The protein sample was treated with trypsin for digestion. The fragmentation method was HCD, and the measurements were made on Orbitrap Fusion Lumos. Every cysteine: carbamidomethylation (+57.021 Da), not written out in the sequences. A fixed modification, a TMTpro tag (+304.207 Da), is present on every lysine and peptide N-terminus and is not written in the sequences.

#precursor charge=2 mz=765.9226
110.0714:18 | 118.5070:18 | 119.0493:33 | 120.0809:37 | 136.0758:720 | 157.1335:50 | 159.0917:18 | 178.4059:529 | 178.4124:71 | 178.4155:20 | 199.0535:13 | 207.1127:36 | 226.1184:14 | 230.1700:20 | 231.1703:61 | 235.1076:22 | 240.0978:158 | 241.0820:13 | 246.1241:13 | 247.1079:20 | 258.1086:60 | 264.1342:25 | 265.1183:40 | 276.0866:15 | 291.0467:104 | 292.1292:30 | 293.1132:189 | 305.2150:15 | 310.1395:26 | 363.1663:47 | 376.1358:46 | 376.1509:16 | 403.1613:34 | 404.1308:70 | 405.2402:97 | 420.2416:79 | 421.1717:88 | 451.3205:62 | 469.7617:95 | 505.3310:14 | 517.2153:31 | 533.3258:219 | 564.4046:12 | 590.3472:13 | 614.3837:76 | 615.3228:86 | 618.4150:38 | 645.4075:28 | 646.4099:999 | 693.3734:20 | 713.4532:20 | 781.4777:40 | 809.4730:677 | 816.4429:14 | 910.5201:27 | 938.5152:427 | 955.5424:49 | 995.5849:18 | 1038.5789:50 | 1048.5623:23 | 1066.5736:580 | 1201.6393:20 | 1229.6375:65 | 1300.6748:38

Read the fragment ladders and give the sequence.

Precursor: m/z 765.9226; charge: 2+; neutral mass: 1529.831 Da.

From the N-terminus, the b series, with one proton (1.007) as its origin:
b1 420.2416: +419.2343 = D with the terminal +304.21
b2 533.3258: +113.0842 = L/I
b3 646.4099: +113.0841 = L/I
b4 809.4730: +163.0631 = Y
b5 938.5152: +129.0422 = E
b6 1066.5736: +128.0584 = Q
b7 1229.6375: +163.0639 = Y
b8 1300.6748: +71.0373 = A
Subtract the last b ion from the whole peptide (MH+, less water): 212.15 = a gap that could be L/I + V

Partial sequence: DLLYEQYA[212.15]. I and L are not distinguished.

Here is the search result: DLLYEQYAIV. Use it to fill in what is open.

212.15 Da is IV, whose residues add up to 212.152.
The peptide's calculated mass is 1529.830 Da.

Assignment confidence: confident, 99%
Labelled peaks: {"y2+": 231.1703, "b1+": 420.2416, "b2+": 533.3258, "b3+": 646.4099, "b4+": 809.4730, "b5+": 938.5152, "b6+": 1066.5736, "b7+": 1229.6375, "b8+": 1300.6748, "b6-H2O+": 1048.5623, "a2+": 505.3310, "a3+": 618.4150, "a4+": 781.4777, "a5+": 910.5201, "a6+": 1038.5789, "a7+": 1201.6393, "internal YA-CO": 207.1127, "internal YA": 235.1076, "internal EQ-H2O": 240.0978, "internal EQ": 258.1086, "internal QY-CO": 264.1342, "internal YE-CO": 265.1183, "internal QY": 292.1292, "internal YE": 293.1132, "internal QYA": 363.1663, "internal YEQ-H2O": 403.1613, "internal YEQ": 421.1717, "immonium Y": 136.0758, "intact tag": 305.2150}